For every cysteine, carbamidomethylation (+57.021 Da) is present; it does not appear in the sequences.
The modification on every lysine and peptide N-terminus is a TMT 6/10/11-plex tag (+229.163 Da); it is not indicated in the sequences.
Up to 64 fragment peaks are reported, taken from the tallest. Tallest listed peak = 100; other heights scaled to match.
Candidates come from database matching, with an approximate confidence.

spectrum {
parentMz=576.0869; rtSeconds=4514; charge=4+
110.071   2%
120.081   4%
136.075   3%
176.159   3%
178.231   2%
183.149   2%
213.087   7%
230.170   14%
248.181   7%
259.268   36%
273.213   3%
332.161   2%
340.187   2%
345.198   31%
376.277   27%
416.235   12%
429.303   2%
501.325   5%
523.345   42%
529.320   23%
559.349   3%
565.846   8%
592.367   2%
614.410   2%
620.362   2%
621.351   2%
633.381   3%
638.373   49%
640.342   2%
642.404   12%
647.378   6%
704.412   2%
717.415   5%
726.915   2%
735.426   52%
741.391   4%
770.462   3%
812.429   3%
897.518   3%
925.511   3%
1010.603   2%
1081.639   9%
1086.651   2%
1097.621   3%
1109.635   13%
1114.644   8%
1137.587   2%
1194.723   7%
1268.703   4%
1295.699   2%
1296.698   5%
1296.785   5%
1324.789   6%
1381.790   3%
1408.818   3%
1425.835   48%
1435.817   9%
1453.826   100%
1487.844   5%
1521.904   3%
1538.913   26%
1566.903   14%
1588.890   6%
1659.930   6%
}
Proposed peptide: N(deam)AIIATGSRPIELPN(deam)FK
Reliability: 0.99
Modifications: deamidation on N1 and deamidation on N15 | Share of listed intensity explained: 77% | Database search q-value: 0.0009 | Protein match: Dihydrolipoyl dehydrogenase (pdhD, P21880) | Protein positions: 142-158
Ions assigned:
- y1, 376.277
- y2, 523.345
- y3, 638.373
- y4, 735.426
- y11, 1487.844
- y12, 1588.890
- y13, 1659.930
- b1, 345.198
- b2, 416.235
- b3, 529.320
- b4, 642.404
- b9, 1114.644
- b11, 1324.789
- b12, 1453.826
- b13, 1566.903
- y3-H2O, 620.362
- y3-NH3, 621.351
- y4-H2O, 717.415
- b9-NH3, 1097.621
- b12-H2O, 1435.817
- a3, 501.325
- a4, 614.410
- a9, 1086.651
- a11, 1296.785
- a12, 1425.835
- a13, 1538.913
- int. PN(deam), 213.087
- int. PIE, 340.187
- Imm-F, 120.081
- whole tag, 230.170

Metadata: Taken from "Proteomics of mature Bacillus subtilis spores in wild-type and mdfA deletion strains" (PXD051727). Sample organism: Bacillus subtilis PY79. Sample conditions: strain: PY79; material: mature spores; extract: high pH reversed-phase peptide fraction; fraction: 5. Proteolytic enzyme: trypsin. Instrument | Orbitrap Fusion.